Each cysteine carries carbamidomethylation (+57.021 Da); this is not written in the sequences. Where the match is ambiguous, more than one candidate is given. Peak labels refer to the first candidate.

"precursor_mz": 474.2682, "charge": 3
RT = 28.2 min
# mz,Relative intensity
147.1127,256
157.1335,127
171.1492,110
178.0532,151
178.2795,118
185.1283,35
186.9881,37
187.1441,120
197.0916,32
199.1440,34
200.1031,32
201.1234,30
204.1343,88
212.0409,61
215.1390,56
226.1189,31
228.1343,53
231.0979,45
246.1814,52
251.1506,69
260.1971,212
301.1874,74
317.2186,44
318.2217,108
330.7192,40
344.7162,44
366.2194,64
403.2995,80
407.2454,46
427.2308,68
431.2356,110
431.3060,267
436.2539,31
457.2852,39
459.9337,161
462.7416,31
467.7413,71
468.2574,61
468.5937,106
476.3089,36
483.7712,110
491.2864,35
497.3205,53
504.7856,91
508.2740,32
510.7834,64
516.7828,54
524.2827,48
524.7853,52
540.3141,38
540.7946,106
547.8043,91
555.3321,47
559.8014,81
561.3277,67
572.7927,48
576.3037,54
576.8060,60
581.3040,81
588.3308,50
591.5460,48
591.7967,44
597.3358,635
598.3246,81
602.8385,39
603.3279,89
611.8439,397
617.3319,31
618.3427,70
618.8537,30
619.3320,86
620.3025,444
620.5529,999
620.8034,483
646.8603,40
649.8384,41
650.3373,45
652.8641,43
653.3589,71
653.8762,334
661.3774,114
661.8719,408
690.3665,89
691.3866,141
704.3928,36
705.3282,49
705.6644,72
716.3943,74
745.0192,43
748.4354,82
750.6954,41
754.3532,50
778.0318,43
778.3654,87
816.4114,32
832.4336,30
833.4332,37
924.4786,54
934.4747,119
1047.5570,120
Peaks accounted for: y1+ +K at 147.11; y2+ +I at 260.20; y5+ +TEE at 619.33; y6+ +A at 690.37; y8+ +PH at 924.48; y8++ at 462.74; y9++ +R at 540.79; y10++ +I at 597.34; y11++ +I at 653.88; y11+++ at 436.25; b2+ +[Carbamyl]-AI at 228.13; b4+ +IR at 497.32; b6++ +PH at 366.22; b9++ +ATE at 516.78; b10++ +E at 581.30; y10-H2O++ at 588.33; b9-NH3++ at 508.27; b10-NH3++ at 572.79; prec-NH3+++ at 468.59
Potential peptides:
1. [Carbamyl]-AIIRPHATEEIK, uncertain, 50%
2. something else, uncertain, 50%

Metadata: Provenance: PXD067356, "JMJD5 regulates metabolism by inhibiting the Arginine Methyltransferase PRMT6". Species in the dataset: Homo sapiens and Mus musculus. The sample: genotype: JMJD5 wild type. Enzyme: trypsin. Acquisition details: instrument Orbitrap Fusion Lumos, fragmentation HCD.